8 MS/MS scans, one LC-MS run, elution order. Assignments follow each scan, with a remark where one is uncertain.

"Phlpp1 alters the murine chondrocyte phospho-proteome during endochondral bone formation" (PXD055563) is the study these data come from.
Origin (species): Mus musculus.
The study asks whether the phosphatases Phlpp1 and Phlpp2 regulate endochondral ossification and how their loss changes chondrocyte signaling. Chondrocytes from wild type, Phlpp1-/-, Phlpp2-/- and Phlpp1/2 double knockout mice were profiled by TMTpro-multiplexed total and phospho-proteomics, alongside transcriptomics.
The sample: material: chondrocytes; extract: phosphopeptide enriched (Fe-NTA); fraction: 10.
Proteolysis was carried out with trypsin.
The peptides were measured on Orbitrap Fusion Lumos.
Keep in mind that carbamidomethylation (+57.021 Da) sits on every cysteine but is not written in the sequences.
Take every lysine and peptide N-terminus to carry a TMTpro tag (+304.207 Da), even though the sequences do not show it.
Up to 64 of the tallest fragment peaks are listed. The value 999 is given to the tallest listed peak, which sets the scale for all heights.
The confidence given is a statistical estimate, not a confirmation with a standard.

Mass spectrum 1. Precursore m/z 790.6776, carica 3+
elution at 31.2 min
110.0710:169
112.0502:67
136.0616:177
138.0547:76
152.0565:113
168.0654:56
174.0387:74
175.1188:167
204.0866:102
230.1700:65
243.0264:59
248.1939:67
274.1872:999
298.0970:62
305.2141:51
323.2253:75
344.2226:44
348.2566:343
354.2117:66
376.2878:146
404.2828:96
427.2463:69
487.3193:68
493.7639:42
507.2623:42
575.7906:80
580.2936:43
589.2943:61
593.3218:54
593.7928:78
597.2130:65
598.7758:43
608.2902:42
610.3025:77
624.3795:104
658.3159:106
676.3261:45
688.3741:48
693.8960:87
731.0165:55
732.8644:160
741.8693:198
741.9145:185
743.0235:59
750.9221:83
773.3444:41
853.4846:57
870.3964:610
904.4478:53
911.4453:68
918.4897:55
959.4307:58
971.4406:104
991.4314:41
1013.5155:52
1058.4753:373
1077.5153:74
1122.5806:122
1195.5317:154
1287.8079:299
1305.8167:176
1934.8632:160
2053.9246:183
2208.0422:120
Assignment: VM[+15.9949]HTQCHSTPDS[+79.9663]AEDVR
How sure: 0.90
Competing matches: VM[+15.9949]HTQCHST[+79.9663]PDSAEDVR (0.10)
Peak labels (best match): 110.0710 imm(H), 175.1188 y1, 274.1872 y2, 298.0970 int CH, 305.2141 cleaved tag, 376.2878 a1, 404.2828 b1, 487.3193 b2-CH4SO, 589.2943 y5, 624.3795 b3-CH4SO, 658.3159 y6-H3PO4, 688.3741 b3, 773.3444 y7-H3PO4, 853.4846 b5-CH4SO, 870.3964 y8-H3PO4, 971.4406 y9-H3PO4, 1013.5155 b6-CH4SO, 1058.4753 y10-H3PO4, 1077.5153 b6, 1195.5317 y11-H3PO4

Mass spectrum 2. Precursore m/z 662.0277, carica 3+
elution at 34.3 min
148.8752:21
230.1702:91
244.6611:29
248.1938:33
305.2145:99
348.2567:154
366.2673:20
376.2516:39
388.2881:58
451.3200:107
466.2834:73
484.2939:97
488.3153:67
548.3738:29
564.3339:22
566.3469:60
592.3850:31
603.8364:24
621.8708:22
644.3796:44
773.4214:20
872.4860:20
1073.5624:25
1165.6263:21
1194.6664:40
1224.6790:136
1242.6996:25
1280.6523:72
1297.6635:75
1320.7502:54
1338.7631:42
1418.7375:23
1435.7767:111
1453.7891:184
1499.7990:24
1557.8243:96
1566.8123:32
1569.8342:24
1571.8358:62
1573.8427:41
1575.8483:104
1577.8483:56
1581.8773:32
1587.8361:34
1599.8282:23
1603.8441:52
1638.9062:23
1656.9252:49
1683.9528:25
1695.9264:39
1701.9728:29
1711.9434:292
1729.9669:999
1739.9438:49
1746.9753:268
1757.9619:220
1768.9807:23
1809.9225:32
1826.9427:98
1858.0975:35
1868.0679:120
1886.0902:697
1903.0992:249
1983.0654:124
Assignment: RNS[+79.9663]EKDDK
How sure: 0.90
Competing matches: none
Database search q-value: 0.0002
Peak labels: 305.2145 cleaved tag, 451.3200 y1, 566.3469 y2, 621.8708 y5^2, 644.3796 b3-H3PO4, 773.4214 b4-H3PO4, 1242.6996 y5, 1320.7502 b6-H3PO4, 1418.7375 b6, 1435.7767 b7-H3PO4

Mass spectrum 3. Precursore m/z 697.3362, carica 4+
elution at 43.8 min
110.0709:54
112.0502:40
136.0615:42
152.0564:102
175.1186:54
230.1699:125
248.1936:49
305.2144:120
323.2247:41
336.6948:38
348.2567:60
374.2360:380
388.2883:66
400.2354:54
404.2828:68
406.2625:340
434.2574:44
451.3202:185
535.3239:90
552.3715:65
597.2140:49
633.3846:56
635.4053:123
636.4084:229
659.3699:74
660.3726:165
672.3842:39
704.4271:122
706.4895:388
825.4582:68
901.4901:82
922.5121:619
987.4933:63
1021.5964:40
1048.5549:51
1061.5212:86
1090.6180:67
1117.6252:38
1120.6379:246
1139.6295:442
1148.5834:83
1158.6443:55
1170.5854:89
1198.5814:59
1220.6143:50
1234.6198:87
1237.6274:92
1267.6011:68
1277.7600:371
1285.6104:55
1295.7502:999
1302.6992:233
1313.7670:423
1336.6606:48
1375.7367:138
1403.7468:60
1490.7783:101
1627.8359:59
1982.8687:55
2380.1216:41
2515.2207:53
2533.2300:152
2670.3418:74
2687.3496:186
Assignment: VMHTQCHSTPDS[+79.9663]AEDVRK
How sure: 0.95
Competing matches: none
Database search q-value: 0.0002
Peak labels: 110.0709 imm(H), 305.2144 cleaved tag, 336.6948 b3^2, 404.2828 b1, 451.3202 y1, 535.3239 b2, 672.3842 b3, 706.4895 y3, 901.4901 b5, 1021.5964 y6, 1061.5212 b6, 1090.6180 y7-H3PO4, 1170.5854 y7-H2O, 1198.5814 b7, 1267.6011 b8-H2O, 1285.6104 b8, 1302.6992 y9-H3PO4, 1403.7468 y10-H3PO4, 1490.7783 y11-H3PO4, 1627.8359 y12-H3PO4, 1982.8687 b15-H3PO4

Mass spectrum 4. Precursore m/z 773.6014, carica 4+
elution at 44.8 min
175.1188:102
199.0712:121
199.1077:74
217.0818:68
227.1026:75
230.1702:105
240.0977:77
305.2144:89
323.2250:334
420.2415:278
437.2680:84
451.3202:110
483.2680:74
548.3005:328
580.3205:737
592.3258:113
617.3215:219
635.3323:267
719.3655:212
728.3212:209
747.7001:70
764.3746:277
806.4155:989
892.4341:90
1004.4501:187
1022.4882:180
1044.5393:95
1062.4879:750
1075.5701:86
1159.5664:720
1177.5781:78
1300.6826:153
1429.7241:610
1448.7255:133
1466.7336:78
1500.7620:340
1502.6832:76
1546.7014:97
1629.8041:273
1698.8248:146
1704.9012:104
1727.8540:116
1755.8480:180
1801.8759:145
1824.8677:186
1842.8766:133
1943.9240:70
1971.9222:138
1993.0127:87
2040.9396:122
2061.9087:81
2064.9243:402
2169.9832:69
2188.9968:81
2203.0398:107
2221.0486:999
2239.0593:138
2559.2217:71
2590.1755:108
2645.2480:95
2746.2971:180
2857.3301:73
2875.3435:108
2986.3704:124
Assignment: SAEPTREPGAEAES[+79.9663]GSESEPEPGPGPR
How sure: 0.60
Competing matches: SAEPTREPGAEAESGS[+79.9663]ESEPEPGPGPR (0.40)
Peak labels (best match): 175.1188 y1, 305.2144 cleaved tag, 483.2680 y5, 580.3205 y6, 592.3258 b3, 806.4155 y8, 1022.4882 y10, 1075.5701 b7, 1300.6826 b10, 1429.7241 b11, 1500.7620 b12, 1629.8041 b13, 1698.8248 b14-H3PO4, 1755.8480 b15-H3PO4, 1842.8766 b16-H3PO4, 1971.9222 b17-H3PO4

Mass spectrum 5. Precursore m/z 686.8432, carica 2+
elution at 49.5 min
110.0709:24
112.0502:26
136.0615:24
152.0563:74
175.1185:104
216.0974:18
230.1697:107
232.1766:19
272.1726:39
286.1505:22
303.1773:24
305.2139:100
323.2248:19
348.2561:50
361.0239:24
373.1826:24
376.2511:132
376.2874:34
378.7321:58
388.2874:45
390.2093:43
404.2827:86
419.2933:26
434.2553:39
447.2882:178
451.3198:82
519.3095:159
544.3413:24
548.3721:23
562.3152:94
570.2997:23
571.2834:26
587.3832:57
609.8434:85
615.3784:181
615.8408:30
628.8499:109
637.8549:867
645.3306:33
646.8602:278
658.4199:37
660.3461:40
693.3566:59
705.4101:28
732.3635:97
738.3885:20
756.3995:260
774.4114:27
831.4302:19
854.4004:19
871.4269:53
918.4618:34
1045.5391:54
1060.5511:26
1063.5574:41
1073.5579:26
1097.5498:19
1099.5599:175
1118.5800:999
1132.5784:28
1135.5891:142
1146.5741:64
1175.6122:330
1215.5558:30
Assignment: VDVS[+79.9663]PTSQR
How sure: 0.75
Competing matches: VDVSPT[+79.9663]SQR (0.25)
Peak labels (best match): 175.1185 y1, 286.1505 y2-NH3, 303.1773 y2, 305.2139 cleaved tag, 373.1826 y3-NH3, 376.2874 a1, 390.2093 y3, 404.2827 b1, 519.3095 b2, 570.2997 y5-H2O, 571.2834 y5-NH3, 637.8549 p-H3PO4^2, 756.3995 y7-H3PO4, 871.4269 y8-H3PO4

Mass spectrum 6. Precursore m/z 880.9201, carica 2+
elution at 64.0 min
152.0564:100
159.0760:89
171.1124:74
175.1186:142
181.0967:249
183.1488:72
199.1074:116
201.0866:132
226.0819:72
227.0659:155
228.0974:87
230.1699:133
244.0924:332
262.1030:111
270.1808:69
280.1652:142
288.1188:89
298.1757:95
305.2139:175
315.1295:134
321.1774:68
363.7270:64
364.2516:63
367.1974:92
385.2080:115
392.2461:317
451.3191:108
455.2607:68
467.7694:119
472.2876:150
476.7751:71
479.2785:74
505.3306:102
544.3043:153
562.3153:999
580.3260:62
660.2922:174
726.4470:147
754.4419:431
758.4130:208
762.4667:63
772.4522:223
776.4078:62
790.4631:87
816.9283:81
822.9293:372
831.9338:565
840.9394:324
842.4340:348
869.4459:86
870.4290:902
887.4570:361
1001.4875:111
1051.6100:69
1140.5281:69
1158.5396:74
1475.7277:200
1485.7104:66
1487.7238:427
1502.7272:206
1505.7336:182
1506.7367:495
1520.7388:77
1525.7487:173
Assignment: SLS[+79.9663]SDEATNPISR
How sure: 0.65
Competing matches: SLSS[+79.9663]DEATNPISR (0.35)
Peak labels (best match): 175.1186 y1, 280.1652 int PIS-H2O, 298.1757 int PIS, 305.2139 cleaved tag, 364.2516 a1, 392.2461 b1, 455.2607 y4-NH3, 472.2876 y4, 505.3306 b2, 758.4130 y7, 776.4078 b5-H3PO4, 831.9338 p-H3PO4^2, 869.4459 y8-H2O, 870.4290 y8-NH3, 887.4570 y8, 1158.5396 y11-H3PO4

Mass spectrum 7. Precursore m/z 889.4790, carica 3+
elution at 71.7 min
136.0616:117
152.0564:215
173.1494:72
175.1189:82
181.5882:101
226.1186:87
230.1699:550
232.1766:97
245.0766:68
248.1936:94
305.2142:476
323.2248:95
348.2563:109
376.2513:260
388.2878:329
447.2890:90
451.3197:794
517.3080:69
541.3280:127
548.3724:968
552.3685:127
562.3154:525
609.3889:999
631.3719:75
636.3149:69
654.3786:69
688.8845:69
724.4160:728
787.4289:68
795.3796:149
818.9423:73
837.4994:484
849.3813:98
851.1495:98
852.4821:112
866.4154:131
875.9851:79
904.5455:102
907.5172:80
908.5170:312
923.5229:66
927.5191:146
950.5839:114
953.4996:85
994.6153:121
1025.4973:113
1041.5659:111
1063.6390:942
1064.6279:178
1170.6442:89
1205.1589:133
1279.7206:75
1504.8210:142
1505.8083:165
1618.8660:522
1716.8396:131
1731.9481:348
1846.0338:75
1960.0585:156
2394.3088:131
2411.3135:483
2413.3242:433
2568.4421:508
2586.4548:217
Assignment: AADKS[+79.9663]PESQNLIDGTK
How sure: 0.75
Competing matches: AADKSPES[+79.9663]QNLIDGTK (0.20)
Peak labels (best match): 305.2142 cleaved tag, 348.2563 a1, 376.2513 b1, 447.2890 b2, 451.3197 y1, 552.3685 y2, 562.3154 b3, 609.3889 y3, 688.8845 b8-H3PO4^2, 724.4160 y4, 837.4994 y5, 950.5839 y6, 994.6153 b4, 1063.6390 b5-H3PO4, 1064.6279 y7, 1279.7206 y9, 1504.8210 b9-H3PO4, 1505.8083 y11, 1618.8660 b10-H3PO4, 1716.8396 b10, 1731.9481 b11-H3PO4, 1960.0585 b13-H3PO4

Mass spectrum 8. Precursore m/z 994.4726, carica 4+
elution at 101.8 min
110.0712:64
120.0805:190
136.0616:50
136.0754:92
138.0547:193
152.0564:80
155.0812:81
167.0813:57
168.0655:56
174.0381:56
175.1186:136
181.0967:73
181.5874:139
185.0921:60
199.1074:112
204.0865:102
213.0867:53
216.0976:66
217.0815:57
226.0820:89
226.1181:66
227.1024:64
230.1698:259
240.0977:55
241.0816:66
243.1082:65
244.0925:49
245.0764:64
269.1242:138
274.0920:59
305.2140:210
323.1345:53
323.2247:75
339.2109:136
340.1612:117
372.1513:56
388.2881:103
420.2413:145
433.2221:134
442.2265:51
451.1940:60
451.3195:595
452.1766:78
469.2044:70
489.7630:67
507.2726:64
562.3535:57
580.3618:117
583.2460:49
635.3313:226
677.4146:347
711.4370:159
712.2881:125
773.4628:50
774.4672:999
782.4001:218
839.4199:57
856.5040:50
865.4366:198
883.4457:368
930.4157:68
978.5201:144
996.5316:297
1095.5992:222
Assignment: DSQFTIVLEDDGSQGTDVPT[+79.9663]PGNAENEPPEK
How sure: 0.55
Competing matches: DSQFTIVLEDDGS[+79.9663]QGTDVPTPGNAENEPPEK (0.25); DSQFTIVLEDDGSQGT[+79.9663]DVPTPGNAENEPPEK (0.10)
Peak labels (best match): 120.0805 imm(F), 155.0812 int PG, 199.1074 int EP-CO, 216.0976 int SQ, 217.0815 int TD, 226.0820 int EN-H2O, 227.1024 int EP, 243.1082 int GNA, 244.0925 int EN, 245.0764 int ED, 269.1242 int PGN, 305.2140 cleaved tag, 339.2109 y3^2, 340.1612 int PGNA, 372.1513 int GNAE, 420.2413 b1, 451.3195 y1, 469.2044 int PGNAE, 507.2726 b2, 562.3535 y2-H2O, 580.3618 y2, 583.2460 int PGNAEN, 635.3313 b3, 677.4146 y3, 774.4672 y4, 782.4001 b4, 865.4366 b5-H2O, 883.4457 b5, 978.5201 b6-H2O, 996.5316 b6, 1095.5992 b7